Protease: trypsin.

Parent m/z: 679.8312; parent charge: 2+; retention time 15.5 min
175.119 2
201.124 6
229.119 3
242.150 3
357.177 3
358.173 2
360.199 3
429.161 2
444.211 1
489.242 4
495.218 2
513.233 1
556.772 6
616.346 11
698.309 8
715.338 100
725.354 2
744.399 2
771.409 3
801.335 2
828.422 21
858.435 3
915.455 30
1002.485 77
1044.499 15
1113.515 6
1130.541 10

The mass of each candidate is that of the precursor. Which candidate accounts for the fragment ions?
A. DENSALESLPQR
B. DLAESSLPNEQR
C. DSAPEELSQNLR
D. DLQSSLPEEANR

D = DLQSSLPEEANR.

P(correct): 99%
Fragment matches:
y6: 715.338
y9: 1002.485
y8: 915.455
y7: 828.422
y10: 1130.541
y6-NH3: 698.309
y10-NH3: 1113.515
y10-H2O^2+: 556.772
a2: 201.124
y4: 489.242
int. LQ: 242.150
b3: 357.177
y3: 360.199
b2: 229.119
y6^2+: 358.173
y1: 175.119
b5-H2O: 513.233
b4: 444.211